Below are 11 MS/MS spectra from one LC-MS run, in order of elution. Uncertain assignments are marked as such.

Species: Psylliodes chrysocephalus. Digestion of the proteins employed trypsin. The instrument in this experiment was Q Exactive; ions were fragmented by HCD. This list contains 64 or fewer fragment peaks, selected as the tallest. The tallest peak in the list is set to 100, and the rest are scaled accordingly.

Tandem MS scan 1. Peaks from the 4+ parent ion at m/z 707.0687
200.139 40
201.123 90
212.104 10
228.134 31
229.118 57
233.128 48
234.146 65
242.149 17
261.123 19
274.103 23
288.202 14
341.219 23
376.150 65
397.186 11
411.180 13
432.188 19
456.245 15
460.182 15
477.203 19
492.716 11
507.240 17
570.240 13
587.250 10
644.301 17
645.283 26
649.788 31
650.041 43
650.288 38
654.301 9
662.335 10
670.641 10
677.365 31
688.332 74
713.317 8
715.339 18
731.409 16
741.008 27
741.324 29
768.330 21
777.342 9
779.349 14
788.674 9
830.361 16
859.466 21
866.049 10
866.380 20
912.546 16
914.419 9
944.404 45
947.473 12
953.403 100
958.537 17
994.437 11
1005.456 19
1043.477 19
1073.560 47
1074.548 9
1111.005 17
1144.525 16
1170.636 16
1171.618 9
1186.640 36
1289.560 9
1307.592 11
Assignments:
| m/z | ion |
|---|---|
| 234.15 | y2 +SK |
| 507.24 | y5 +TGD |
| 644.30 | y6 +H |
| 715.34 | y7 +A |
| 830.36 | y8 +D |
| 944.40 | y9 +N |
| 1043.48 | y10 +V |
| 1144.53 | y11 +T |
| 1307.59 | y12 +Y |
| 654.30 | y12 2+ |
| 1005.46 | y18 2+ |
| 670.64 | y18 3+ |
| 1111.01 | y20 2+ +PN |
| 741.01 | y20 3+ |
| 779.35 | y21 3+ +D |
| 866.05 | y23 3+ +PY |
| 649.79 | y23 4+ |
| 229.12 | b2 +VE |
| 650.29 | b11 2+ |
| 201.12 | a2 |
| 274.10 | int. TGD |
| 376.15 | int. PYD |
| 587.25 | int. PYDPN |
| 650.04 | y23 4+ iso1 |
| 866.38 | y23 3+ iso1 |
Best candidate: VEPYDPNPHYSFAYTVNDAHTGDSK with an M+1 precursor (confidence 0.99)
Calculated mass: 2823.2413 Da
Residues the ladder does not order: V1-E2, P3-Y4, P6-N7, P8-S11, F12-A13, T21-D23, S24-K25

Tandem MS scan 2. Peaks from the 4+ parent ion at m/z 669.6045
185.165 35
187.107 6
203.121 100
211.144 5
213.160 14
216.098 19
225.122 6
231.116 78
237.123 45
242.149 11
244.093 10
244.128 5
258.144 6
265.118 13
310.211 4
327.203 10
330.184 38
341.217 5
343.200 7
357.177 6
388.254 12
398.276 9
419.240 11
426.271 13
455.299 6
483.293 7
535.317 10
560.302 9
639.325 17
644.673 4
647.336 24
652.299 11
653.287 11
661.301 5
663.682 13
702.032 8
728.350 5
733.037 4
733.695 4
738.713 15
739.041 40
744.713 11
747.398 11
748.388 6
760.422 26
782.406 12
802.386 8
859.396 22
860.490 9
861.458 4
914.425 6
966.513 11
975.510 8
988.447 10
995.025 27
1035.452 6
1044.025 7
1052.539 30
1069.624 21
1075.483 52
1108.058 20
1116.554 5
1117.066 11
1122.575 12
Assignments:
| m/z | ion |
|---|---|
| 388.25 | y3 +LQK |
| 560.30 | y5 +GD |
| 647.34 | y6 +S |
| 760.42 | y7 +I |
| 1069.62 | y10 +PLV |
| 535.32 | y10 2+ |
| 966.51 | y17 2+ |
| 644.67 | y17 3+ |
| 995.03 | y18 2+ +G |
| 663.68 | y18 3+ |
| 1052.54 | y19 2+ +D |
| 702.03 | y19 3+ |
| 1116.55 | y20 2+ +Q |
| 744.71 | y20 3+ |
| 782.41 | y21 3+ +I |
| 231.12 | b2 +MV |
| 330.18 | b3 +V |
| 258.14 | y2-NH3 |
| 1044.03 | y19-NH3 2+ |
| 1108.06 | y20-NH3 2+ |
| 203.12 | a2 |
| 185.17 | int. VI-CO |
| 211.14 | int. PL |
| 213.16 | int. VI |
| 216.10 | int. QD-CO |
| 242.15 | int. IQ |
| 244.09 | int. QD |
| 310.21 | int. PLV |
| 341.22 | int. VIQ |
| 357.18 | int. IQD |
Best candidate: MVVIQDGPNQEHEKPLVISGDLQK with an M+1 precursor (confidence 0.90)
Calculated mass: 2673.3796 Da
Residues the ladder does not order: M1-V2, P8-K14, P15-V17, G20-D21, L22-K24

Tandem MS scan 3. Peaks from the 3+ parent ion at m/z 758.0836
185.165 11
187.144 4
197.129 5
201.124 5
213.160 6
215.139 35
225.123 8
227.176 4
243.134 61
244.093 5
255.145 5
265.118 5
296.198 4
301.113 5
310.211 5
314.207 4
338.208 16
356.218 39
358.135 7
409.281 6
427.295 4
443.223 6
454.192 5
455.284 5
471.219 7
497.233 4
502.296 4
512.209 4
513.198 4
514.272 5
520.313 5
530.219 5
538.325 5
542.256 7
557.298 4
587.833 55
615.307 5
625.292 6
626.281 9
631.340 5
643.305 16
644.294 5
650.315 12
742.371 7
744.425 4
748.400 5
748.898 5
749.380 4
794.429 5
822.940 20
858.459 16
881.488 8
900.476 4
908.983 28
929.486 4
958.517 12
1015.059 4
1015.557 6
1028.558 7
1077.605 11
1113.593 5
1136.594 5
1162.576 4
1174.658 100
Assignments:
| m/z | ion |
|---|---|
| 502.30 | y4 |
| 631.34 | y5 +E |
| 744.43 | y6 +I |
| 881.49 | y7 +H |
| 1077.61 | y9 +PV |
| 1174.66 | y10 +P |
| 587.83 | y10 2+ |
| 794.43 | y14 2+ |
| 822.94 | y15 2+ +G |
| 858.46 | y16 2+ +A |
| 908.98 | y17 2+ +T |
| 958.52 | y18 2+ +V |
| 1015.06 | y19 2+ +L |
| 243.13 | b2 +EL |
| 356.22 | b3 +L |
| 455.28 | b4 +V |
| 900.48 | y17-NH3 2+ |
| 225.12 | b2-H2O |
| 338.21 | b3-H2O |
| 538.33 | b5-H2O |
| 215.14 | a2 |
| 185.17 | int. LV-CO |
| 197.13 | int. PV |
| 201.12 | int. VT |
| 213.16 | int. LV |
| 227.18 | int. LL |
| 244.09 | int. EN |
| 296.20 | int. LVT-H2O |
| 301.11 | int. GEN |
| 314.21 | int. LVT |
| 358.14 | int. GGEN |
| 1015.56 | y19 2+ iso1 |
Best candidate: ELLVTAGGENIPPVHIEQQVK with an M+1 precursor (confidence 0.99)
Calculated mass: 2270.2270 Da
Residues the ladder does not order: E1-L2, G8-I11, P13-V14, Q18-K21

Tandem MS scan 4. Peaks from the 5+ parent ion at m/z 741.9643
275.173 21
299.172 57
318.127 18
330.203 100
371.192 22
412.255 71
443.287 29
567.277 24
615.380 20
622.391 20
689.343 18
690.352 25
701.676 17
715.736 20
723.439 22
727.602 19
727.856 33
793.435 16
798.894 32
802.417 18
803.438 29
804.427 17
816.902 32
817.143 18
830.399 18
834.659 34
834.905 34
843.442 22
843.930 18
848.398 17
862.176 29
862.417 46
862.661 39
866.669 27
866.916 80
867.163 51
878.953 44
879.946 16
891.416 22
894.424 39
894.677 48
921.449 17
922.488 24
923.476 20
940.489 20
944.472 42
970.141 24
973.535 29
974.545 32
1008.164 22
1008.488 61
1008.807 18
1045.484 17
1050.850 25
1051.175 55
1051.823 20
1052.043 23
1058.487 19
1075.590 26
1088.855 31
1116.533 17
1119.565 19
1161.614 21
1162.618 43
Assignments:
| m/z | ion |
|---|---|
| 275.17 | y2 +QK |
| 567.28 | y4 +YE |
| 793.44 | y6 +LL |
| 922.49 | y7 +E |
| 843.44 | y13 2+ |
| 878.95 | y14 2+ +A |
| 944.47 | y15 2+ +M |
| 1008.49 | y16 2+ +Q |
| 701.68 | y17 3+ +S |
| 1116.53 | y18 2+ +E |
| 1008.16 | y24 3+ |
| 1050.85 | y25 3+ +Q |
| 371.19 | b3 +LQE |
| 834.91 | y13-NH3 2+ |
| 1058.49 | b18-H2O 2+ |
| 1051.18 | y25 3+ iso1 |
Best candidate: LQEALQDLRDQYESQMANNRHEIELLYEQK with an M+1 precursor (confidence 0.80); LQEALQ[+0.9840]DLRDQYESQMANNRHEIELLYEQK (confidence 0.05)

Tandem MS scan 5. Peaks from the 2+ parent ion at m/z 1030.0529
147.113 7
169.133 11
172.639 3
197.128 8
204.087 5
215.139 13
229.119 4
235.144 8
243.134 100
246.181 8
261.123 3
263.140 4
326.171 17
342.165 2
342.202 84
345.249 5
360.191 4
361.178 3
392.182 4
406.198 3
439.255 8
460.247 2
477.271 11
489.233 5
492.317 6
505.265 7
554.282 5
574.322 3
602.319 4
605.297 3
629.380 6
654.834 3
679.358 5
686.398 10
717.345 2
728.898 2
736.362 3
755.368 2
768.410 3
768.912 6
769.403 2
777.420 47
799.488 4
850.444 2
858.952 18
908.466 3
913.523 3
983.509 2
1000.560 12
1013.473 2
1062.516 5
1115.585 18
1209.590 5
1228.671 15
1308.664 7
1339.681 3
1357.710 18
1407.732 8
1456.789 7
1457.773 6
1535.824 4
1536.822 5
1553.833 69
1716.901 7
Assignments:
| m/z | ion |
|---|---|
| 147.11 | y1 +K |
| 246.18 | y2 +V |
| 345.25 | y3 +V |
| 492.32 | y4 +F |
| 629.38 | y5 +H |
| 686.40 | y6 +G |
| 799.49 | y7 +L |
| 913.52 | y8 +N |
| 1000.56 | y9 +S |
| 1115.59 | y10 +D |
| 1228.67 | y11 +I |
| 1357.71 | y12 +E |
| 679.36 | y12 2+ |
| 1456.79 | y13 +V |
| 728.90 | y13 2+ |
| 1553.83 | y14 +P |
| 777.42 | y14 2+ |
| 1716.90 | y15 +Y |
| 858.95 | y15 2+ |
| 243.13 | b2 +IE |
| 342.20 | b3 +V |
| 505.27 | b4 +Y |
| 602.32 | b5 +P |
| 1535.82 | y14-H2O |
| 768.41 | y14-H2O 2+ |
| 768.91 | y14-NH3 2+ |
| 850.44 | y15-NH3 2+ |
| 215.14 | a2 |
| 477.27 | a4 |
| 574.32 | a5 |
| 169.13 | int. PV-CO |
| 197.13 | int. PV |
| 229.12 | int. EV |
| 235.14 | int. VY-CO |
| 261.12 | int. YP |
| 263.14 | int. VY |
| 326.17 | int. PVE |
| 360.19 | int. VYP |
| 392.18 | int. EVY |
| 439.26 | int. PVEI |
| 489.23 | int. EVYP |
| 554.28 | int. PVEID |
| 1536.82 | y14-H2O iso1 |
Best candidate: IEVYPVEIDSNLGHFVVK with an M+1 precursor (confidence 0.99)
Calculated mass: 2057.0833 Da
Residues the ladder does not order: I1-E2

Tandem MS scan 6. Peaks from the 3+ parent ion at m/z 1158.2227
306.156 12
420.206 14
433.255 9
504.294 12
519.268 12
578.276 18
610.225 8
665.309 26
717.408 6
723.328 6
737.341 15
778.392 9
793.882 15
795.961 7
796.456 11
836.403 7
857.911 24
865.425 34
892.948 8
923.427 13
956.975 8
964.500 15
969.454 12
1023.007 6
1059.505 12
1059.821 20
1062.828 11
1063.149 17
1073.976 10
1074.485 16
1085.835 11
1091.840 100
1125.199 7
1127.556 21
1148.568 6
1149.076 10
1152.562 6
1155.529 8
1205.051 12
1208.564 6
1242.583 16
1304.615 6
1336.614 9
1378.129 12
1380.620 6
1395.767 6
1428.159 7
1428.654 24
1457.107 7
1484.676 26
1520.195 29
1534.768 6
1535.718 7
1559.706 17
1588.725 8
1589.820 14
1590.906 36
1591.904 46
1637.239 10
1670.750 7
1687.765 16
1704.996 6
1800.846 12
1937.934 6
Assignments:
| m/z | ion |
|---|---|
| 420.21 | y4 |
| 578.28 | y6 +GT |
| 665.31 | y7 +S |
| 778.39 | y8 +L |
| 865.43 | y9 +S |
| 964.50 | y10 +V |
| 1127.56 | y11 +Y |
| 1242.58 | y12 +D |
| 1428.65 | y13 +W |
| 1559.71 | y14 +M |
| 1687.77 | y15 +Q |
| 1800.85 | y16 +L |
| 1937.93 | y17 +H |
| 969.45 | y17 2+ |
| 1378.13 | y24 2+ |
| 1484.68 | y27 2+ +GGV |
| 1520.20 | y28 2+ +A |
| 1588.73 | y29 2+ +H |
| 1637.24 | y30 2+ +P |
| 1091.84 | y30 3+ |
| 433.26 | b4 |
| 504.29 | b5 +A |
| 717.41 | b8 +GGV |
| 1534.77 | b15 |
| 836.40 | b16 2+ +H |
| 892.95 | b17 2+ +L |
| 956.98 | b18 2+ +Q |
| 1670.75 | y15-NH3 |
| 306.16 | int. PHA |
| 519.27 | int. PHAGGV |
Best candidate: VVPHAGGVGLC[+57.0215]EMVQHLQMWDYVSLSGTSEGK with an M+1 precursor (confidence 0.99)
Calculated mass: 3470.6421 Da
Residues the ladder does not order: G6-V8, G9-Q15, G27-T28, S29-K32

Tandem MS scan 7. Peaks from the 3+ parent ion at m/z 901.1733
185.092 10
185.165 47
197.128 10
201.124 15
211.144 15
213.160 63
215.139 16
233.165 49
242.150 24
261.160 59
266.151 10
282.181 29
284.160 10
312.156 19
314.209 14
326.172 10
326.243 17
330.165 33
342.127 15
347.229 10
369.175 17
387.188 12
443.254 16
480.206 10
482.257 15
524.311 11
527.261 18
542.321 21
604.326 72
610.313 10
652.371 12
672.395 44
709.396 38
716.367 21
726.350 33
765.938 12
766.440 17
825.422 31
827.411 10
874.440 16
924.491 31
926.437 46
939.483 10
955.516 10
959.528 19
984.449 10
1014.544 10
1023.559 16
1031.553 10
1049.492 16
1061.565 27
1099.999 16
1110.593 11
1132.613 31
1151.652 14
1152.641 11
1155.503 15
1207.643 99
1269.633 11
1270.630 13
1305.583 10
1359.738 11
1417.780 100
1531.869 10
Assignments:
| m/z | ion |
|---|---|
| 527.26 | y4 |
| 726.35 | y6 +AQ |
| 825.42 | y7 +V |
| 924.49 | y8 +V |
| 1023.56 | y9 +V |
| 1110.59 | y10 +S |
| 1207.64 | y11 +P |
| 604.33 | y11 2+ |
| 1417.78 | y13 +PL |
| 709.40 | y13 2+ |
| 765.94 | y14 2+ +L |
| 213.16 | b2 +LV |
| 326.24 | b3 +L |
| 542.32 | b5 +TD |
| 955.52 | b9 |
| 1014.54 | y19-NH3 2+ |
| 524.31 | b5-H2O |
| 766.44 | b7-NH3 |
| 185.17 | a2 |
| 185.09 | int. PS |
| 197.13 | int. LT-H2O |
| 211.14 | int. LP |
| 215.14 | int. LT |
| 242.15 | int. LQ |
| 266.15 | int. PSV-H2O |
| 284.16 | int. PSV |
| 312.16 | int. LTD-H2O |
| 314.21 | int. VLT |
| 330.17 | int. LTD |
| 387.19 | int. GDLT |
| 443.25 | int. LTDL |
Best candidate: LVLTDLQGDLTLPLPSVVVAQHQDK with an M+2 precursor (confidence 0.99)
Calculated mass: 2698.4905 Da
Residues the ladder does not order: L1-V2, T4-D5, L6-D9, L10-T11, P13-L14, A20-Q21, H22-K25

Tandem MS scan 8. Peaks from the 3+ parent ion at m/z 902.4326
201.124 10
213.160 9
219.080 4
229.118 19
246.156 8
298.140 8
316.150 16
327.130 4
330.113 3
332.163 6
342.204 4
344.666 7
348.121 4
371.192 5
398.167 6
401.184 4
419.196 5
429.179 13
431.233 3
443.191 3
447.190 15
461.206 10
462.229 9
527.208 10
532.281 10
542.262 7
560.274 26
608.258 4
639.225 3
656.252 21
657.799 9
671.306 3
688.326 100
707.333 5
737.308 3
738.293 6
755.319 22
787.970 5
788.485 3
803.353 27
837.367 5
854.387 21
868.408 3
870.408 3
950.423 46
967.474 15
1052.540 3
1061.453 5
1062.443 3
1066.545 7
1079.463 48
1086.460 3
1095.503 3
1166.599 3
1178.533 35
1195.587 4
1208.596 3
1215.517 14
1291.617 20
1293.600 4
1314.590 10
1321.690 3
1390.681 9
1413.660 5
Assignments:
| m/z | ion |
|---|---|
| 246.16 | y2 +AR |
| 462.23 | y4 +SE |
| 688.33 | y6 +PE |
| 344.67 | y6 2+ |
| 803.35 | y7 +D |
| 950.42 | y8 +F |
| 1079.46 | y9 +E |
| 1178.53 | y10 +V |
| 1291.62 | y11 +L |
| 1390.68 | y12 +V |
| 229.12 | b2 +VE |
| 316.15 | b3 +S |
| 447.19 | b4 +M |
| 560.27 | b5 +I |
| 1215.52 | b11 |
| 1314.59 | b12 +V |
| 1413.66 | b13 +V |
| 671.31 | y6-NH3 |
| 1061.45 | y9-H2O |
| 1062.44 | y9-NH3 |
| 298.14 | b3-H2O |
| 429.18 | b4-H2O |
| 542.26 | b5-H2O |
| 201.12 | a2 |
| 419.20 | a4 |
| 532.28 | a5 |
| 213.16 | int. VL |
| 219.08 | int. SM |
| 327.13 | int. PDN |
| 330.11 | int. ESM-H2O |
| 332.16 | int. SMI |
| 342.20 | int. LVE |
| 348.12 | int. ESM |
| 398.17 | int. PDNA |
| 461.21 | int. ESMI |
| 527.21 | int. PDNAE |
| 656.25 | int. PDNAEE |
Best candidate: VESMIPDNAEEVVLVEFDPESEAR with an M+1 precursor (confidence 0.99)
Calculated mass: 2703.2585 Da
Residues the ladder does not order: V1-E2, P6-E11, P19-E20, S21-E22, A23-R24

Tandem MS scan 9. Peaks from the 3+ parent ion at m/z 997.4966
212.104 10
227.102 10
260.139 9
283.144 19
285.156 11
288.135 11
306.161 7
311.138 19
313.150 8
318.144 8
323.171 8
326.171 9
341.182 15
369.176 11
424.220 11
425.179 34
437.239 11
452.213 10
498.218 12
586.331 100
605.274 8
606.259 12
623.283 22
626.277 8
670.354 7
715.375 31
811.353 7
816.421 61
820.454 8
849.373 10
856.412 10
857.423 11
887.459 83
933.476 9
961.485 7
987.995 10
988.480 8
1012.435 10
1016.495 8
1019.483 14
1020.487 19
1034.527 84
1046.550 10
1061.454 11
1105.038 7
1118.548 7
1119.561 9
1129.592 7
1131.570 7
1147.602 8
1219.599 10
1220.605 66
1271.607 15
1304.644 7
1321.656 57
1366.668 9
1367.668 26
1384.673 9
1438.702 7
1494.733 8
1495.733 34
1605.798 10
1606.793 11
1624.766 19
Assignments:
| m/z | ion |
|---|---|
| 586.33 | y5 |
| 715.38 | y6 +E |
| 816.42 | y7 +T |
| 887.46 | y8 +A |
| 1034.53 | y9 +F |
| 1220.61 | y10 +W |
| 1321.66 | y11 +T |
| 1605.80 | y14 +GNI |
| 311.14 | b2 +YF |
| 425.18 | b3 +N |
| 623.28 | b5 +PT |
| 849.37 | b7 +PE |
| 1061.45 | b9 +PD |
| 1271.61 | b11 +PL |
| 1384.67 | b12 +L |
| 285.16 | y5-NH3 2+ |
| 1304.64 | y11-NH3 |
| 605.27 | b5-H2O |
| 606.26 | b5-NH3 |
| 1366.67 | b12-H2O |
| 1367.67 | b12-NH3 |
| 283.14 | a2 |
| 212.10 | int. NP |
| 227.10 | int. PE |
| 260.14 | int. TW-CO |
| 288.14 | int. TW |
| 313.15 | int. NPT |
| 326.17 | int. DPL |
| 1606.79 | y14 iso1 |
Best candidate: YFNPTPEPDPLLGNITWFATEPNSLR with an M+1 precursor (confidence 0.98)
Calculated mass: 2988.4658 Da
Residues the ladder does not order: Y1-F2, P4-T5, P6-E7, P8-D9, P10-L11, G13-I15, P22-R26

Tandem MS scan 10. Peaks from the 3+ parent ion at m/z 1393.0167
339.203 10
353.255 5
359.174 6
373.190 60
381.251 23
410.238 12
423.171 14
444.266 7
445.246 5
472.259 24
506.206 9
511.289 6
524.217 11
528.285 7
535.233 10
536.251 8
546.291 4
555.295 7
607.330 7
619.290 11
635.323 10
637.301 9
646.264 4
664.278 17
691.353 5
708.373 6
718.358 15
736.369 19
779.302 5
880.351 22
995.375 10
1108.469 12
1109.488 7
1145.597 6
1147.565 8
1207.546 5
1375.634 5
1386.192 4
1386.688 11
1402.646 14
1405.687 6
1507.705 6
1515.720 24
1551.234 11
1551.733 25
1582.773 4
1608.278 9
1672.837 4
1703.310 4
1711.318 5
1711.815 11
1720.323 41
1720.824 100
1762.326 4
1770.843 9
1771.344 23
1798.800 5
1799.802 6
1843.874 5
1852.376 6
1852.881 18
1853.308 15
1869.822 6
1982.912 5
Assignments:
| m/z | ion |
|---|---|
| 535.23 | y5 |
| 664.28 | y6 +E |
| 779.30 | y7 +D |
| 880.35 | y8 +T |
| 995.38 | y9 +D |
| 1108.47 | y10 +L |
| 1207.55 | y11 +V |
| 1798.80 | y16 |
| 1869.82 | y17 +A |
| 1982.91 | y18 +L |
| 1515.72 | y27 2+ |
| 1551.23 | y28 2+ +A |
| 1720.32 | y31 2+ +PQL |
| 1770.84 | y32 2+ +T |
| 1852.38 | y33 2+ +Y |
| 373.19 | b3 +LVC[+57.0215] |
| 472.26 | b4 +V |
| 635.32 | b5 +Y |
| 736.37 | b6 +T |
| 1145.60 | b10 |
| 646.26 | y6-H2O |
| 1711.32 | y31-H2O 2+ |
| 1711.82 | y31-NH3 2+ |
| 1762.33 | y32-NH3 2+ |
| 1843.87 | y33-NH3 2+ |
| 718.36 | b6-H2O |
| 444.27 | a4 |
| 607.33 | a5 |
| 708.37 | a6 |
| 1386.69 | prec-NH3 3+ |
| 339.20 | int. PQL |
| 359.17 | int. VC[+57.0215]V |
| 381.25 | int. PIAV |
| 410.24 | int. PQLA |
| 423.17 | int. C[+57.0215]VY |
| 524.22 | int. C[+57.0215]VYT |
| 1551.73 | y28 2+ iso1 |
| 1720.82 | y31 2+ iso1 |
| 1771.34 | y32 2+ iso1 |
| 1799.80 | y16 iso1 |
| 1852.88 | y33 2+ iso1 |
Best candidate: LVC[+57.0215]VYTPQLAPIAVEIC[+57.0215]QHLATTFNQVLDTDEGSDEK with an M+2 precursor (confidence 0.65); LVC[+57.0215]VYTPQLAPIAVEIC[+57.0215]Q[+0.9840]HLATTFNQVLDTDEGSDEK with an M+1 precursor (confidence 0.20)

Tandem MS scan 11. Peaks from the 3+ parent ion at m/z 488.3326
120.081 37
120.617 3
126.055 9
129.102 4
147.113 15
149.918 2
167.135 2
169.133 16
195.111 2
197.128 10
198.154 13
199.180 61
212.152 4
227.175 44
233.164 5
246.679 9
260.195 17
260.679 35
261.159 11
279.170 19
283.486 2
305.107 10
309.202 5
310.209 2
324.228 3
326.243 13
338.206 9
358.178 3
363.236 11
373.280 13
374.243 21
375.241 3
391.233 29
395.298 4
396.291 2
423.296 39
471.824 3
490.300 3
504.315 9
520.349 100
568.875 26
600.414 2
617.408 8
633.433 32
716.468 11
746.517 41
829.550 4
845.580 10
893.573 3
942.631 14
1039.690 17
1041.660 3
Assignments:
| m/z | ion |
|---|---|
| 147.11 | y1 +K |
| 260.20 | y2 +L |
| 373.28 | y3 +L |
| 260.68 | y4 2+ +F |
| 633.43 | y5 +L |
| 746.52 | y6 +L |
| 845.58 | y7 +V |
| 471.82 | y8 2+ +P |
| 1039.69 | y9 +P |
| 568.88 | y10 2+ +P |
| 227.18 | b2 +LI |
| 326.24 | b3 +V |
| 423.30 | b4 +P |
| 520.35 | b5 +P |
| 617.41 | b6 +P |
| 716.47 | b7 +V |
| 829.55 | b8 +L |
| 942.63 | b9 +L |
| 129.10 | y1-H2O |
| 199.18 | a2 |
| 395.30 | a4 |
| 169.13 | int. VP-CO |
| 195.11 | int. PP |
| 197.13 | int. VP |
| 233.16 | int. LF-CO |
| 261.16 | int. LF |
| 374.24 | int. LLF |
| 391.23 | int. VPPP |
| 504.32 | int. PPPVL |
| 120.08 | imm F |
Best candidate: LIVPPPVLLFLLK with an M+1 precursor (confidence 0.99)
Calculated mass: 1460.9734 Da
Residues the ladder does not order: none